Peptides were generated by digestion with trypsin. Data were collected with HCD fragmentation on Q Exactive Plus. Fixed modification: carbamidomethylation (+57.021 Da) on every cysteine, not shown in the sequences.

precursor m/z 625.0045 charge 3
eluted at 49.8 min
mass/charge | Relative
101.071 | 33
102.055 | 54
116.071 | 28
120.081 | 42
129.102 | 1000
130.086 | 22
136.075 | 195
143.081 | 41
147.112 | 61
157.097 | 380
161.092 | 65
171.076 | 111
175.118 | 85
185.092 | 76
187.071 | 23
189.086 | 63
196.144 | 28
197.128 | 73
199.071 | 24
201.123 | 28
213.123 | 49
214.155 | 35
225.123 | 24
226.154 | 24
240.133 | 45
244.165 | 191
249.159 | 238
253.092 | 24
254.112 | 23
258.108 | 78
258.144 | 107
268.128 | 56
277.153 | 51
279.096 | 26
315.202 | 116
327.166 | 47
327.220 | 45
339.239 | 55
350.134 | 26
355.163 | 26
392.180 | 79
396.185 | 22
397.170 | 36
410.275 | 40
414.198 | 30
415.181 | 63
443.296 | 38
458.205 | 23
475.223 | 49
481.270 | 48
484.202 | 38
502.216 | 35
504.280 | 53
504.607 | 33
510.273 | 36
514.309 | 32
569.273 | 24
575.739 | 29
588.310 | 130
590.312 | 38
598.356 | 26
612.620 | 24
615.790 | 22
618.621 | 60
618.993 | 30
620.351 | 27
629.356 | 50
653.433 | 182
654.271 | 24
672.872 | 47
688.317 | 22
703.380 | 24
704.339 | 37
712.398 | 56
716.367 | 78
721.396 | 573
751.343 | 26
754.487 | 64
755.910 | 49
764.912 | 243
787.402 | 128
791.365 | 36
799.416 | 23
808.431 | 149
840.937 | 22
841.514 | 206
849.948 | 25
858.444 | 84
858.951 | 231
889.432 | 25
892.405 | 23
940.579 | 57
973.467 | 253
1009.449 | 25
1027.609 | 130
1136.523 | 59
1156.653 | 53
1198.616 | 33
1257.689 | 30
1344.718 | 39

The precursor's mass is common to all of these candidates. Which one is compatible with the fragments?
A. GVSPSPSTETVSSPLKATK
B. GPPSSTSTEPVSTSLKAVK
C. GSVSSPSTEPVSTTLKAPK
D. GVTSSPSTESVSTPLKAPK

Answer: D
How many b and y ions does each candidate match? 3 for A, 1 for B, 4 for C and 20 for D.

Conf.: 99%
Assignments: 129.10 (a2+), 721.40 (y14++), 157.10 (b2+), 764.91 (y15++), 858.95 (y17++), 841.51 (y8+), 244.17 (y2+), 653.43 (y6+), 808.43 (y16++), 1027.61 (y10+), 315.20 (y3+), 171.08 (internal TS-H2O), 258.14 (b3+), 185.09 (internal SP), 161.09 (internal TS-CO), 754.49 (y7+), 415.18 (internal PSTE), 189.09 (internal TS), 147.11 (y1+), 940.58 (y9+), 712.40 (y14-H2O++), 339.24 (internal PLK), 102.06 (Imm-E), 1156.65 (y11+), 629.36 (y12++), 755.91 (y15-H2O++), 672.87 (y13++), 327.17 (b4-H2O+), 327.22 (y6++), 240.13 (b3-H2O+), 410.28 (internal PLKA), 443.30 (y4+), 502.22 (internal PSTES), 514.31 (y10++), 618.99 (prec-H2O+++), 414.20 (b5-H2O+), 201.12 (internal VT), 620.35 (y12-H2O++), 849.95 (y17-H2O++), 226.15 (y2-H2O+), 799.42 (y16-H2O++), 130.09 (y1-NH3+)